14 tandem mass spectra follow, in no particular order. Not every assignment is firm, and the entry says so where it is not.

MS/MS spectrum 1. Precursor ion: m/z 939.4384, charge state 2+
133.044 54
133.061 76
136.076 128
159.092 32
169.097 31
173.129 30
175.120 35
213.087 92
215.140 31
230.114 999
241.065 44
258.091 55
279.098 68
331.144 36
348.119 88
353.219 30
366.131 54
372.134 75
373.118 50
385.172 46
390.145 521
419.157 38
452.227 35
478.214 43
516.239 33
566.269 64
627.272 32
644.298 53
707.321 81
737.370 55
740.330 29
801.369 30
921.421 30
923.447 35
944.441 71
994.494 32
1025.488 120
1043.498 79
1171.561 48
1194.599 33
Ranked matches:
#1 EIGVETGGSNVQFGIC(+57.02)PN 0.90
Modifications: carbamidomethylation on C16 | Formula: C79H124N22O29S | Theoretical neutral mass: 1876.8625 Da | Explained intensity: 69% | Source protein: Carbamoyl phosphate synthase large chain (carB, P38100) | Precursor neutral mass: 1876.862 Da | Cleavage: one end was not made by the enzyme
Explained peaks: 230.114 [y2], 390.145 [y3], 1025.488 [b11-H2O], 213.087 [y2-NH3], 707.321 [y6], 1043.498 [b11], 133.061 [y1], 372.134 [y3-H2O], 944.441 [b10], 258.091 [internal-C(+57.02)P], 133.044 [Imm-C(cam)], 373.118 [y3-NH3], 1171.561 [b12], 478.214 [internal-FGIC(+57.02)], 331.144 [internal-GIC(+57.02)], 215.140 [a2]

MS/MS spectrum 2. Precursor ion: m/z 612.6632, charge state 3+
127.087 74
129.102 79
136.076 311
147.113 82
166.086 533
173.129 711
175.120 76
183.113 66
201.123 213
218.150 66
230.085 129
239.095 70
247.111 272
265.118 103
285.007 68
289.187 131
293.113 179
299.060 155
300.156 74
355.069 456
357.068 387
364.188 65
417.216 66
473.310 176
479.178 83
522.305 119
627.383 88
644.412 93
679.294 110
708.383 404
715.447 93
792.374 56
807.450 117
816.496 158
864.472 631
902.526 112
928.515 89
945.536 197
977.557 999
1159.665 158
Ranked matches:
#1 SLYEADLVETAK(+43.01)AIAAK 0.90
Modifications: carbamylation on K12 | Formula: C81H134N20O28 | Theoretical neutral mass: 1834.9676 Da | Explained intensity: 37% | Source protein: Phosphoglycerate kinase (pgk, Q9I5Y4) | Precursor neutral mass: 1834.968 Da
Explained peaks: 173.129 [a2], 136.076 [Imm-Y], 201.123 [b2], 945.536 [y9], 473.310 [y5], 816.496 [y8], 289.187 [y3], 679.294 [b6], 644.412 [y6], 715.447 [y7], 928.515 [y9-NH3], 627.383 [y6-NH3], 479.178 [internal-YEAD], 147.113 [y1], 129.102 [y1-H2O], 300.156 [internal-ADL], 218.150 [y2], 183.113 [b2-H2O], 364.188 [b3], 792.374 [b7]

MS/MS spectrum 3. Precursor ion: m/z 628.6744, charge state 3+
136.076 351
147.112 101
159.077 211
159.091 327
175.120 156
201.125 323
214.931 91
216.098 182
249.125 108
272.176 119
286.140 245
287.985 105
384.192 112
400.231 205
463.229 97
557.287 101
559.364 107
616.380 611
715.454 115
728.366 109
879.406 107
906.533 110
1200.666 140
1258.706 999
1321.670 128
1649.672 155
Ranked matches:
#1 GDLGVEIGDAELVGIQK(+43.01)K 0.35
Precursor neutral mass: 1883.001 Da
Explained peaks: 616.380 [y5], 286.140 [b3], 1200.666 [y11], 715.454 [y6], 559.364 [y4], 147.112 [y1]

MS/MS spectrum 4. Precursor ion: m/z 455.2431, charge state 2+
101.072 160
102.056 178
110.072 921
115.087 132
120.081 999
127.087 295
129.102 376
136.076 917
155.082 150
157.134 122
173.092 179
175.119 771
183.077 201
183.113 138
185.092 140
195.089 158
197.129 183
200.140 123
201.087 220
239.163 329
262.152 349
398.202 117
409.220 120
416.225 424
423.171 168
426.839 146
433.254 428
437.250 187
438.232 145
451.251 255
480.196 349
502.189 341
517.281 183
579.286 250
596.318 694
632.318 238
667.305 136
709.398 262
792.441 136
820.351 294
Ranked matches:
#1 EALYK(+43.01)SR 0.90
Modifications: carbamylation on K5 | Formula: C39H64N12O13 | Theoretical neutral mass: 908.4716 Da | Explained intensity: 41% | Source protein: Penicillin-binding protein 1A (mrcA, Q07806) | Precursor neutral mass: 908.472 Da
Explained peaks: 136.076 [Imm-Y], 175.119 [y1], 596.318 [y4], 433.254 [y3], 416.225 [y3-NH3], 262.152 [y2], 709.398 [y5], 579.286 [y4-NH3], 201.087 [b2], 183.077 [b2-H2O], 173.092 [a2], 102.056 [a1]

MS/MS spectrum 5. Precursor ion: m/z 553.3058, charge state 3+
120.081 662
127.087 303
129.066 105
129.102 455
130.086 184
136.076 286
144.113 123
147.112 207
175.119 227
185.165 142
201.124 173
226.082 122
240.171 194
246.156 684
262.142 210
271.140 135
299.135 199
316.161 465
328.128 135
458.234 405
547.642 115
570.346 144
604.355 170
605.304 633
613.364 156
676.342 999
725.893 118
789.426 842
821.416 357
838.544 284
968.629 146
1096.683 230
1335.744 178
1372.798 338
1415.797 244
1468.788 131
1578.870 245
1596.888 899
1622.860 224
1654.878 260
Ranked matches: not identified
Precursor neutral mass: 1656.896 Da

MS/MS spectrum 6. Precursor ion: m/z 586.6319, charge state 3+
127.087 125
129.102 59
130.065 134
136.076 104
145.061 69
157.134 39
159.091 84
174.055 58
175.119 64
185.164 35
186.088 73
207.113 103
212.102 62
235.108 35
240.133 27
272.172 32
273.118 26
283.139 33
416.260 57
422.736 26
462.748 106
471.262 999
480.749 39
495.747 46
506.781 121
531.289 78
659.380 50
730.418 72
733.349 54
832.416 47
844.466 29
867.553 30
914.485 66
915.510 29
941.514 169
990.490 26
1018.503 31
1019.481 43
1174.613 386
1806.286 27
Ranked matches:
#1 FM(+15.99)ERYAPNAKDLAGR picked at isotope +3 0.99
Modifications: oxidation on M2 | Formula: C76H119N23O23S | Theoretical neutral mass: 1753.8570 Da | Explained intensity: 59% | Precursor neutral mass: 1756.874 Da (M+3 peak)
Explained peaks: 471.262 [y9^2+], 941.514 [y9], 506.781 [y10^2+], 462.748 [y9-NH3^2+], 136.076 [Imm-Y], 207.113 [internal-YA-CO], 531.289 [y5], 186.088 [internal-NA], 730.418 [y7], 175.119 [y1], 212.102 [internal-PN], 416.260 [y4], 659.380 [y6], 235.108 [internal-YA], 283.139 [internal-APN], 844.466 [y8], 422.736 [y8^2+]

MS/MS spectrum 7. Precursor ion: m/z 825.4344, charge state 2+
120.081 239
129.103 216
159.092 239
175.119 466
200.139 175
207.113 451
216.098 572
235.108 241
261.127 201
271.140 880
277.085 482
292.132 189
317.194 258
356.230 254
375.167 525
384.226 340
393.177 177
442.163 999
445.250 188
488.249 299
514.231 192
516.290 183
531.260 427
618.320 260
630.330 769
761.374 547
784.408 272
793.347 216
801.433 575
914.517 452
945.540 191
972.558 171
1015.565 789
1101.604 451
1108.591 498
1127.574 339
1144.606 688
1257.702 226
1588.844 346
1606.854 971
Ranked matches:
#1 SFGTLETLK(+43.01)NAQAAR 0.90
Modifications: carbamylation on K9 | Formula: C70H116N22O24 | Theoretical neutral mass: 1648.8533 Da | Explained intensity: 51% | Source protein: Glucose-6-phosphate isomerase (pgi, Q9HV67) | Precursor neutral mass: 1648.854 Da
Explained peaks: 271.140 [internal-AQA], 1015.565 [y9], 630.330 [y6], 1144.606 [y10], 801.433 [y7], 375.167 [b4-H2O], 175.119 [y1], 914.517 [y8], 207.113 [a2], 1127.574 [y10-NH3], 488.249 [b5-H2O], 784.408 [y7-NH3], 317.194 [y3], 235.108 [b2], 120.081 [Imm-F], 1257.702 [y11], 292.132 [b3], 445.250 [y4], 516.290 [y5], 393.177 [b4]

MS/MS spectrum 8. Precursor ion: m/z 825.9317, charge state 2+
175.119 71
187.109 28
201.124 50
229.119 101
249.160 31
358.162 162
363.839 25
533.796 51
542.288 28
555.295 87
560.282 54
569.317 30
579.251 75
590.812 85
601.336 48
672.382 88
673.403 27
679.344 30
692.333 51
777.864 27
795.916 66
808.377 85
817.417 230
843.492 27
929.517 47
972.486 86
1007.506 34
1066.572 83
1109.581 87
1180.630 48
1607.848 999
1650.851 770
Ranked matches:
#1 DLELAHEK(+43.01)AGQQLR 0.90
Modifications: carbamylation on K8 | Formula: C69H115N23O24 | Theoretical neutral mass: 1649.8485 Da | Explained intensity: 54% | Source protein: ATP synthase subunit b (atpF, Q9HT16) | Precursor neutral mass: 1649.849 Da
Explained peaks: 1650.851 [precursor], 817.417 [precursor-NH3^2+], 358.162 [b3], 229.119 [b2], 672.382 [y6], 555.295 [y9^2+], 1109.581 [y9], 808.377 [b7], 590.812 [y10^2+], 175.119 [y1], 201.124 [a2], 1180.630 [y10], 601.336 [y5], 679.344 [b6], 542.288 [b5], 843.492 [y7]

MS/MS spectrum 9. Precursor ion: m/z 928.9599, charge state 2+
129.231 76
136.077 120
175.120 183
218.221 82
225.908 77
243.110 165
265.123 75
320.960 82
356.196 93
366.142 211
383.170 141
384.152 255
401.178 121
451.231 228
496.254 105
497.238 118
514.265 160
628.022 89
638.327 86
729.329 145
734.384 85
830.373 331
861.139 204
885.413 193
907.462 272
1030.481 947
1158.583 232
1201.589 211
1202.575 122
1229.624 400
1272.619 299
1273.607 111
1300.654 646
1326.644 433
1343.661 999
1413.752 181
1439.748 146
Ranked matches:
#1 GTNGAIAAK(+43.01)TVTYDFER 0.90
Modifications: carbamylation on K9 | Formula: C80H125N23O28 | Theoretical neutral mass: 1855.9064 Da | Explained intensity: 61% | Source protein: Isocitrate dehydrogenase [NADP] (icd, Q02NB5) | Precursor neutral mass: 1855.905 Da
Explained peaks: 1343.661 [y11], 1030.481 [y8], 1326.644 [y11-NH3], 830.373 [y6], 1272.619 [y10], 384.152 [b5-NH3], 451.231 [y3], 1201.589 [y9], 175.120 [y1], 243.110 [internal-NGA], 514.265 [b6], 729.329 [y5], 383.170 [b5-H2O], 401.178 [b5], 136.077 [Imm-Y], 497.238 [b6-NH3], 496.254 [b6-H2O], 356.196 [internal-NGAI], 638.327 [b8-H2O]

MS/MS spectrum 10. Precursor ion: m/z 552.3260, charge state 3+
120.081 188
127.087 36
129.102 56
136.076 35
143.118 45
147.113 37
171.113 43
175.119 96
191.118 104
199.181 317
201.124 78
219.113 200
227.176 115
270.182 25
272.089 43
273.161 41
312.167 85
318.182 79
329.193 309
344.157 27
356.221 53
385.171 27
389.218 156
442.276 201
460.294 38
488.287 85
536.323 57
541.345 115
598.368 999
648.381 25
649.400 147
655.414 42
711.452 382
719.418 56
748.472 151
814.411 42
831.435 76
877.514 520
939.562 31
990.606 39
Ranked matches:
#1 FAVAVGK(+43.01)DILGVIPGR 0.90
Modifications: carbamylation on K7 | Formula: C76H127N21O20 | Theoretical neutral mass: 1653.9566 Da | Explained intensity: 72% | Source protein: Transaldolase (tal, Q9I047) | Precursor neutral mass: 1653.956 Da
Explained peaks: 598.368 [y6], 711.452 [y7], 199.181 [internal-IL-CO], 329.193 [y3], 442.276 [y4], 219.113 [b2], 120.081 [Imm-F], 389.218 [b4], 227.176 [internal-IL], 541.345 [y5], 191.118 [a2], 175.119 [y1], 312.167 [y3-NH3], 488.287 [b5], 318.182 [b3], 831.435 [b8], 143.118 [internal-AV-CO], 171.113 [internal-AV], 814.411 [b8-NH3], 460.294 [a5], 939.562 [y9], 344.157 [internal-GK(+43.01)D], 270.182 [internal-VAV]

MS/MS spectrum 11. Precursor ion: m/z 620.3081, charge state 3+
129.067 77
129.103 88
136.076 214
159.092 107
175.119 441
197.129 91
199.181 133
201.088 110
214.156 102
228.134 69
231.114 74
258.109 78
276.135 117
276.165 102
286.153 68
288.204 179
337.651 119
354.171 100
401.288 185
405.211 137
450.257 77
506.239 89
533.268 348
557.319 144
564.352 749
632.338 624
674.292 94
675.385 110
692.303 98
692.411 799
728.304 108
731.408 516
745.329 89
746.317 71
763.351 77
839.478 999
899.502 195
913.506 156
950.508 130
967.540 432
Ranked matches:
#1 NK(+43.01)M(+15.99)TGTAEQFQYILR 0.60
#2 (+43.01)-NKM(+15.99)TGTAEQFQYILR 0.30
Localization is not certain.
Precursor neutral mass: 1857.902 Da
Explained peaks under the best match: 839.478 [y6], 692.411 [y5], 564.352 [y4], 175.119 [y1], 967.540 [y7], 136.076 [Imm-Y], 401.288 [y3], 288.204 [y2], 405.211 [internal-QYI], 950.508 [y7-NH3], 337.651 [b6-H2O^2+], 276.135 [internal-QF], 675.385 [y5-NH3], 201.088 [internal-AE], 692.303 [b6], 674.292 [b6-H2O], 745.329 [b7-H2O], 258.109 [internal-EQ], 746.317 [b7-NH3], 286.153 [b2]

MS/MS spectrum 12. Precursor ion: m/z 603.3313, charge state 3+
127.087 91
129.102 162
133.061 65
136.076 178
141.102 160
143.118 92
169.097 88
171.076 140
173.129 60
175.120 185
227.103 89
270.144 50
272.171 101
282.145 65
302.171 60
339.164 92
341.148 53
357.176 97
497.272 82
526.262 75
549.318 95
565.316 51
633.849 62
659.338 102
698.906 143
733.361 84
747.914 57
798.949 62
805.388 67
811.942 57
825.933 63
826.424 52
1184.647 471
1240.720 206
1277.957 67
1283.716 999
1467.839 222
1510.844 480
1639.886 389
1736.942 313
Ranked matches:
#1 APENIVSGNEK(+43.01)VVRPR 0.65
Precursor neutral mass: 1806.972 Da
Explained peaks: 1283.716 [y11], 1510.844 [y13], 1184.647 [y10], 1639.886 [y14], 1736.942 [y15], 175.120 [y1], 141.102 [a2], 698.906 [y12^2+], 272.171 [y2], 357.176 [internal-ENI], 549.318 [y9^2+], 339.164 [internal-ENI-H2O], 227.103 [internal-PE], 169.097 [b2], 633.849 [y11-NH3^2+], 811.942 [y14-NH3^2+], 341.148 [internal-PEN], 270.144 [a3]

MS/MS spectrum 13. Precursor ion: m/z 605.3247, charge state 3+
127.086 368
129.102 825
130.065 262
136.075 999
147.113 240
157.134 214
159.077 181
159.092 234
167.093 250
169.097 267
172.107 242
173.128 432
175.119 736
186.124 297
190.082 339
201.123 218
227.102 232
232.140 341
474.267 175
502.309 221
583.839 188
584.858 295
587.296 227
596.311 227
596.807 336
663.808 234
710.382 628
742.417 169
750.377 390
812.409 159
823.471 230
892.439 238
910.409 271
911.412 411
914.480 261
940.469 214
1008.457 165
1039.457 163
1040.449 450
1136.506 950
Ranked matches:
#1 IAGKPENIVENM(+15.99)VK(+43.01)GR 0.40
Precursor neutral mass: 1812.952 Da
Explained peaks: 175.119 [y1], 710.382 [b7], 232.140 [y2], 823.471 [b8], 502.309 [y4], 157.134 [a2]

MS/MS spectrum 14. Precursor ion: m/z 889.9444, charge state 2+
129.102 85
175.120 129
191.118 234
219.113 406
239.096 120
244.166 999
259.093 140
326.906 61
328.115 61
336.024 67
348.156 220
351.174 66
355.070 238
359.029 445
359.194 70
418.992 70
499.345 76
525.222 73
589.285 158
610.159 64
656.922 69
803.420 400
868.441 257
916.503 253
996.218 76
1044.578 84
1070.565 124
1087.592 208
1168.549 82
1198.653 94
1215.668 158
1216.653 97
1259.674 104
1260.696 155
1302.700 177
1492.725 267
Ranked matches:
#1 FAEESGAK(+43.01)LTLTEDPK 0.90
Modifications: carbamylation on K8 | Formula: C77H123N19O29 | Theoretical neutral mass: 1777.8734 Da | Explained intensity: 57% | Source protein: Ornithine carbamoyltransferase, catabolic (arcB, P08308) | Precursor neutral mass: 1777.874 Da
Explained peaks: 244.166 [y2], 219.113 [b2], 803.420 [y7], 916.503 [y8], 191.118 [a2], 348.156 [b3], 1087.592 [y9], 1302.700 [y12], 589.285 [y5], 1215.668 [y11], 259.093 [internal-EE], 1070.565 [y9-NH3], 129.102 [y1-H2O], 359.194 [y3]

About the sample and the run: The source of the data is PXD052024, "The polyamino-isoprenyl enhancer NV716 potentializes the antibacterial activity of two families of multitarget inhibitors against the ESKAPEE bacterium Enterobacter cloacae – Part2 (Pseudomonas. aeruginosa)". Sample source (organism): Pseudomonas aeruginosa BWHPSA046. Lysate (1 mg/mL) incubated with CyC32yne 200 µM or DMSO overnight; click reaction with desthiobiotin-PEG3-azide; acetone precipitation; streptavidin enrichment; in-gel trypsin digestion; nanoLC-MS/MS on Q Exactive Plus (HCD). The digesting enzyme was trypsin. Data were collected on Q Exactive Plus. Multiply charged fragments may be listed at their singly charged m/z, since the data were charge-deconvoluted.